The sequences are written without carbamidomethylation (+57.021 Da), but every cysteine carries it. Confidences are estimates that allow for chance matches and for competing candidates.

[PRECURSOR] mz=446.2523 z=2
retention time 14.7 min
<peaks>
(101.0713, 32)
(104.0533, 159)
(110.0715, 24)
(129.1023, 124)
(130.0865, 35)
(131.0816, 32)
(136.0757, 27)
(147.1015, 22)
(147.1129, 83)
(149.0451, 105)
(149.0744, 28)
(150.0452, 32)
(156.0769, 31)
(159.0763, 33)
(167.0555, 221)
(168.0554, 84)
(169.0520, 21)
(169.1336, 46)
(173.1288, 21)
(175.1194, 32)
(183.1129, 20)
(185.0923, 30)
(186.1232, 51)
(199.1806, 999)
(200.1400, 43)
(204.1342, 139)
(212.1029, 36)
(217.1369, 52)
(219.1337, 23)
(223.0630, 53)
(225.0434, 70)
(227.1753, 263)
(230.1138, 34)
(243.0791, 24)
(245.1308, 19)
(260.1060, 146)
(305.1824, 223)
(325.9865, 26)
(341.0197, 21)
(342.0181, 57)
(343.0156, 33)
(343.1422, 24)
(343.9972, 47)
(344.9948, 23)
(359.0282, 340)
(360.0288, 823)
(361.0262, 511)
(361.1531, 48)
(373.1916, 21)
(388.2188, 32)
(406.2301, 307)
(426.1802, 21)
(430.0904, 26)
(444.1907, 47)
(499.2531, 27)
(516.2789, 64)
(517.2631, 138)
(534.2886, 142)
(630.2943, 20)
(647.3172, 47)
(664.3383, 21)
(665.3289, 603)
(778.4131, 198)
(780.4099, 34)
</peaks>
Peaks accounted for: {"y1 +K": 147.1129, "y2 +G": 204.1342, "y3 +T": 305.1824, "y4 +T": 406.2301, "y5 +Q": 534.2886, "y6 +M": 665.3289, "y7 +L": 778.4131, "b2 +LL": 227.1753, "y1-H2O": 129.1023, "y1-NH3": 130.0865, "y2-H2O": 186.1232, "y4-H2O": 388.2188, "y5-H2O": 516.2789, "y5-NH3": 517.2631, "y6-H2O": 647.3172, "a2": 199.1806, "int. TG-CO": 131.0816, "int. TG": 159.0763, "int. QT-H2O": 212.1029, "int. LM-CO": 217.1369, "int. QT": 230.1138, "int. LM": 245.1308, "int. MQ": 260.1060, "int. MQT-H2O": 343.1422, "int. MQT": 361.1531, "int. LMQ": 373.1916, "immonium Q": 101.0713, "immonium M": 104.0533}
Best hit: LLMQTTGK 99%
PTMs: none
Chemical formula: C38H70N10O12S
Theoretical neutral mass: 890.4895 Da
Share of listed intensity explained: 57%
Bonds covered: 7 of 7
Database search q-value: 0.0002
Observed mass: 890.490 Da
Stretches of unproven order: none

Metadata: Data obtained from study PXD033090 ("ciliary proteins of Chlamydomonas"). Derived from Chlamydomonas reinhardtii. Cilia isolated by pH shock deciliation and sucrose gradient; RIPA lysis, acetone precipitation, reduction/alkylation, trypsin digestion in SDC; nano-LC C18 (EASY-nLC1200) on Q Exactive HF-X, DDA top 20 HCD; label-free quantification. Sample conditions: strain: 21gr (CC-1690, mt+); genotype: wild type; material: cilia. Protease: trypsin. Fragmented by HCD.